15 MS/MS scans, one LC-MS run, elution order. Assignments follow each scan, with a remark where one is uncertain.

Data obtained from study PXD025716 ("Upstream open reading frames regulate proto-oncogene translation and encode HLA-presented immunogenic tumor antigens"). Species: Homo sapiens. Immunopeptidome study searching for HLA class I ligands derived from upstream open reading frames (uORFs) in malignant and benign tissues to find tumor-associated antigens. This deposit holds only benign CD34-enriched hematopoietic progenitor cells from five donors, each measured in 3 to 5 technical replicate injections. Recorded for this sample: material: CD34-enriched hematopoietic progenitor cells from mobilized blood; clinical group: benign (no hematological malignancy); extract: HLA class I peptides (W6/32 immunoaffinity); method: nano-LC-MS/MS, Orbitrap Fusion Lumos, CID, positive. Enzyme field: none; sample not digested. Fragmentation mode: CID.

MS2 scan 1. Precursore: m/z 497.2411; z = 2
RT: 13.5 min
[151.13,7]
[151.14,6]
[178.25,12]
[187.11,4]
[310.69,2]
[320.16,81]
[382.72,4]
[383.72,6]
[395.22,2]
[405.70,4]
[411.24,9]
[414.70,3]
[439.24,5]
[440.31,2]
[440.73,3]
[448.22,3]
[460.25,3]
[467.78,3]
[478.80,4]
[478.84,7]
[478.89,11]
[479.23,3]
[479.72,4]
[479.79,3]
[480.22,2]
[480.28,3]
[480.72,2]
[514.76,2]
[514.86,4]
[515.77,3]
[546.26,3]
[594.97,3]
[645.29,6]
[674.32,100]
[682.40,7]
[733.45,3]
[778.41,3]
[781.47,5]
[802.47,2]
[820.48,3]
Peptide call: no reliable match

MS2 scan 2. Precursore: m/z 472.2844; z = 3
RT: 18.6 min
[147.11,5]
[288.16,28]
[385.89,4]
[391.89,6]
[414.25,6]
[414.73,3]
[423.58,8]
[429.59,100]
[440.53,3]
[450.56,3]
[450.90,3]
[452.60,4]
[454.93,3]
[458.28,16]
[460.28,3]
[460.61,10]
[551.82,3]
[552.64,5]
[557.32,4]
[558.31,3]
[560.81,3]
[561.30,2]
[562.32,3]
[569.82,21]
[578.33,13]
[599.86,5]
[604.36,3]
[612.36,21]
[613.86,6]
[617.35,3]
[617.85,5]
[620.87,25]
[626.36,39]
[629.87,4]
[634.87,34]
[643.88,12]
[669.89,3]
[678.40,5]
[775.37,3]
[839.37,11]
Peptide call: RRTSGIIEIEIK (90%)
Modified residues: none
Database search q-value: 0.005
Peak assignments:
147.11  y1 +K
551.82  y10²⁺
629.87  y11²⁺ +R
558.31  b5
578.33  b10²⁺
634.87  b11²⁺ +I
620.87  y11-H2O²⁺
569.82  b10-NH3²⁺
626.36  b11-NH3²⁺

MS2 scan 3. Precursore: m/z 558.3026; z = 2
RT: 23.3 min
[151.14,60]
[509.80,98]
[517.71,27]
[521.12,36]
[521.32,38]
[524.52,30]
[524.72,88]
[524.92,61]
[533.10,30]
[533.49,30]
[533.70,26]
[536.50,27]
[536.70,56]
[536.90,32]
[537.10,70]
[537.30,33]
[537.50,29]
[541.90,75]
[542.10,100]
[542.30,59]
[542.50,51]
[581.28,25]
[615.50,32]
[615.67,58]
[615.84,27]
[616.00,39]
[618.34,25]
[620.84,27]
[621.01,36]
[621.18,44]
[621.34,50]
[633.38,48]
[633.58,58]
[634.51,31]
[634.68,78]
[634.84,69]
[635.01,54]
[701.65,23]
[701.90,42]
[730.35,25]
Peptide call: unassigned

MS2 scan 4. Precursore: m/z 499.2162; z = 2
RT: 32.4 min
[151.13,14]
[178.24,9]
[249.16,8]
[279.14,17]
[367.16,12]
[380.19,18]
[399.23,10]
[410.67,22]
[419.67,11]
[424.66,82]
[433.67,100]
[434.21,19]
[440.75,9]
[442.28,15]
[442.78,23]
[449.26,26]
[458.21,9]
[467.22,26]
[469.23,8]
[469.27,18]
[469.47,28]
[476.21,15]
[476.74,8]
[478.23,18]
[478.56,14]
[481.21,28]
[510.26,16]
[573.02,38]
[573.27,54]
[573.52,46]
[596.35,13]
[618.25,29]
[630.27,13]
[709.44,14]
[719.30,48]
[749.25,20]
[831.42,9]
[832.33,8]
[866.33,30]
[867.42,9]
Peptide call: no confident match

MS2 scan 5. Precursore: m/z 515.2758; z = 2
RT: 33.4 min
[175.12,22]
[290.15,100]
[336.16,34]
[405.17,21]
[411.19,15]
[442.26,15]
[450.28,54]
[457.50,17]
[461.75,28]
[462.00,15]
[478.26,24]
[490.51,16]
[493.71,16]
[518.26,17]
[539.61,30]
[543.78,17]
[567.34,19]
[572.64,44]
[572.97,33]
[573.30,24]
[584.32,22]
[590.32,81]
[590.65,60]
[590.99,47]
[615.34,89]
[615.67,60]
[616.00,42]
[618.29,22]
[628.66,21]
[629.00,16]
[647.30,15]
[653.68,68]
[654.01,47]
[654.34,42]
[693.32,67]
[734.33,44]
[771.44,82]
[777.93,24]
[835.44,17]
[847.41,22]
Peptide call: unassigned

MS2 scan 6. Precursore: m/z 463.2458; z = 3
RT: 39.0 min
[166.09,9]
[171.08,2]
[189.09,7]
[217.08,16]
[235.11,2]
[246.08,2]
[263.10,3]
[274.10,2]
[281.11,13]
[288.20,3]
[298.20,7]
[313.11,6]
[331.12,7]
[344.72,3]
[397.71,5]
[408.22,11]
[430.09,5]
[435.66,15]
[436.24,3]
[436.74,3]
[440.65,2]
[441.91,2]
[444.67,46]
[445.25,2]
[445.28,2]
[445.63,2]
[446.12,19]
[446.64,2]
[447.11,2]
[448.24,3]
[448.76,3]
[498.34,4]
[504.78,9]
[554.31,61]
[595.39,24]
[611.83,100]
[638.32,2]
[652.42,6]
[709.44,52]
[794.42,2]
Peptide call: SRFRHPNIVDF (90%)
Modified residues: none
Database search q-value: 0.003
Peak assignments:
166.09  y1 +F
281.11  y2 +D
448.24  b7²⁺
504.78  b8²⁺ +I
554.31  b9²⁺ +V
611.83  b10²⁺ +D
263.10  y2-H2O
Probable co-eluting peptide: SEGGPPLRI (2+, m/z 463.26): b2 217.08, b3 274.10, y2 288.20, b4 331.12, y4 498.34, y5 595.39, b7 638.32, y6 652.42, y7 709.44, b8 794.42

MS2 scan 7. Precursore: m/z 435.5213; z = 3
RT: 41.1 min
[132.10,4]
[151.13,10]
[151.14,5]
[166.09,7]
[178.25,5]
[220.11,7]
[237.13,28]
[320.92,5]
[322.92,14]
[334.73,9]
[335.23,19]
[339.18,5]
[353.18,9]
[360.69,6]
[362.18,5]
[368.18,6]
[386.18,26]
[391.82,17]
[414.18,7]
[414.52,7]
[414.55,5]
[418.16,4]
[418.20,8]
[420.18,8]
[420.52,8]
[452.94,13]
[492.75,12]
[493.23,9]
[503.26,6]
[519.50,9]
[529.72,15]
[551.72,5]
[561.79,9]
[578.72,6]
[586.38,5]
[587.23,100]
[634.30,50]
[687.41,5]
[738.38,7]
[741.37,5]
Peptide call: no confident match

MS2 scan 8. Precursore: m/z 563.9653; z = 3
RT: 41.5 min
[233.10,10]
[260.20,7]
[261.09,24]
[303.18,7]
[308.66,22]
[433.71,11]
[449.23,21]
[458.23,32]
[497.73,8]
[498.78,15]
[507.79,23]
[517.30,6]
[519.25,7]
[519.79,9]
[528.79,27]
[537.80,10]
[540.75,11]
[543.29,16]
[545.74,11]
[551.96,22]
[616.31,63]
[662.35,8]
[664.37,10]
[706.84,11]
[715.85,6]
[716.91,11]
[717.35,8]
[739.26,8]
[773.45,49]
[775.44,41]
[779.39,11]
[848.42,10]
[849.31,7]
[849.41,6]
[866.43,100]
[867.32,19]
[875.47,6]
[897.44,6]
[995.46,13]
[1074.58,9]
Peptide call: IKEFGSLPTTPSEQR (90%)
Modified residues: none
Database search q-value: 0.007
Peak assignments:
303.18  y2 +QR
519.25  y4 +SE
616.31  y5 +P
308.66  y5²⁺
717.35  y6 +T
458.23  y8²⁺ +PT
662.35  b6
775.44  b7 +L
1074.58  b10 +PTT
537.80  b10²⁺
897.44  y8-H2O
449.23  y8-H2O²⁺
715.85  y13-H2O²⁺
528.79  b10-H2O²⁺

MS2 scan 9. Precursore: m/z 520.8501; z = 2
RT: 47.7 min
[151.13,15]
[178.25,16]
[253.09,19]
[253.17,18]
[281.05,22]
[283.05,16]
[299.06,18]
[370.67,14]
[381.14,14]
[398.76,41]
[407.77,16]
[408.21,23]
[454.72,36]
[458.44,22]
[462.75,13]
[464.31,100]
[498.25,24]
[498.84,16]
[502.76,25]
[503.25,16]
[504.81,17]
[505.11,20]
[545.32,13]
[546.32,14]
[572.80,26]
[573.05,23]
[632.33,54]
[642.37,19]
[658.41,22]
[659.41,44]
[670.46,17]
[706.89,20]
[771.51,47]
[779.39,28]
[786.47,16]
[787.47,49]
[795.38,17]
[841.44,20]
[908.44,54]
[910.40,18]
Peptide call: IRTGLVRLL (95%)
Modified residues: none
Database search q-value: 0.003
Peak assignments:
670.46  y6
771.51  y7 +T
464.31  y8²⁺ +R
398.76  b7²⁺
253.17  b2-NH3
Probable co-eluting peptide: KESSTVFEL (2+, m/z 520.27): y3 408.21, b6 632.33, b7 779.39, b8 908.44

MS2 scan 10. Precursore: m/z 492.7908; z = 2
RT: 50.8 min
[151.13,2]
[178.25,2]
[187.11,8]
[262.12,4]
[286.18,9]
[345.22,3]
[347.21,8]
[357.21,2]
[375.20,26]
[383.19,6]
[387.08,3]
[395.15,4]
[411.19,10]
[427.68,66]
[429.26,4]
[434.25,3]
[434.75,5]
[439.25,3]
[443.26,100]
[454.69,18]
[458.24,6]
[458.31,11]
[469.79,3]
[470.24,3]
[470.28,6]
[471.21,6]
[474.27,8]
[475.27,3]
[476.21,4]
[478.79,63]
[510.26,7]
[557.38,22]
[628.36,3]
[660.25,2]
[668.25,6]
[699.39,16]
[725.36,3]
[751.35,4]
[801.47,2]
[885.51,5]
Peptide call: no reliable match

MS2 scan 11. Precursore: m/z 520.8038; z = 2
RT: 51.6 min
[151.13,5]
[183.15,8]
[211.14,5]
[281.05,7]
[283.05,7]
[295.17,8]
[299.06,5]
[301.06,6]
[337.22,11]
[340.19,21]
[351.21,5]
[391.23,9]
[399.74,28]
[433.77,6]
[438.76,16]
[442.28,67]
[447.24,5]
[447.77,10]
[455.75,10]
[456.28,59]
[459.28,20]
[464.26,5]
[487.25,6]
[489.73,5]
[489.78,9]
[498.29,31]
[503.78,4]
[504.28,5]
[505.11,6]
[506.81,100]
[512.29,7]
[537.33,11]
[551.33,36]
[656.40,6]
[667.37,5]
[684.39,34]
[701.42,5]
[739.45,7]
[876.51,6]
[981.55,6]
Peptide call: unassigned

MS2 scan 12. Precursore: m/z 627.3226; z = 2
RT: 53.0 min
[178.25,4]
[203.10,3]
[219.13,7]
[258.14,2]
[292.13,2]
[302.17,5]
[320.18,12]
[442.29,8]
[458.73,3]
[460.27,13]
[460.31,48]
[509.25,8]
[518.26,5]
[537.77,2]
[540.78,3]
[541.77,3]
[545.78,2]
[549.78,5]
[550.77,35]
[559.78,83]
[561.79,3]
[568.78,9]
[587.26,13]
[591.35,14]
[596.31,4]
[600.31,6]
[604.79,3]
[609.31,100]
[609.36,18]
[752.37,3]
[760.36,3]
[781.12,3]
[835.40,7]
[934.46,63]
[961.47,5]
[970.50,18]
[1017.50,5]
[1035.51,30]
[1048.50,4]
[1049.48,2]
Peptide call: RLFDDSTVTTV (90%)
Modified residues: none
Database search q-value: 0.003
Peak assignments:
219.13  y2 +TV
320.18  y3 +T
835.40  b7
934.46  b8 +V
1035.51  b9 +T
518.26  b9²⁺
568.78  b10²⁺ +T
302.17  y3-H2O
458.73  b8-H2O²⁺
1017.50  b9-H2O
509.25  b9-H2O²⁺
559.78  b10-H2O²⁺
203.10  TT internal

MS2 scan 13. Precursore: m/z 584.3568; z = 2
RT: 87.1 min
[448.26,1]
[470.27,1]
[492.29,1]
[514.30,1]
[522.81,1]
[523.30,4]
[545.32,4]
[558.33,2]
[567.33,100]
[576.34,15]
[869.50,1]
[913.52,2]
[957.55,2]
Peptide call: not identified

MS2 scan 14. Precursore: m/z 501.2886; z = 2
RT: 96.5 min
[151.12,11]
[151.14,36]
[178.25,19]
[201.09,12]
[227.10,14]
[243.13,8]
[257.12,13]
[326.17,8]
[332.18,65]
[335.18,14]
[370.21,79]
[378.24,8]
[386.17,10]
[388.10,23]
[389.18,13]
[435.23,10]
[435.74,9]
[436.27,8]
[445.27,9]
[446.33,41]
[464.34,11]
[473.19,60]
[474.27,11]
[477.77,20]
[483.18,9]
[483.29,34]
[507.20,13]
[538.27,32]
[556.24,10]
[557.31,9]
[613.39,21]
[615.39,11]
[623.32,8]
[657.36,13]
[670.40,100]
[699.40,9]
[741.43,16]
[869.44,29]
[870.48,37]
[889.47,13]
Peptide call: MLAQLLAEL (75%) or NLVVMLAEL (10%)
Peak assignments for the leading candidate:
332.18  y3 +AEL
445.27  y4 +L
557.31  b5
670.40  b6 +L
741.43  b7 +A
870.48  b8 +E
243.13  y2-H2O

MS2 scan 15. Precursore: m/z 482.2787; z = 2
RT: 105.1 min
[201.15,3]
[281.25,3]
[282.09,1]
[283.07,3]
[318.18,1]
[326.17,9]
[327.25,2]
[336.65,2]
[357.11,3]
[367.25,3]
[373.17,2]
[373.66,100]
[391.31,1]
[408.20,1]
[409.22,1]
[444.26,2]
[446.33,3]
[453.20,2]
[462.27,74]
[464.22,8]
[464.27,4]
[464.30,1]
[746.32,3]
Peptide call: unassigned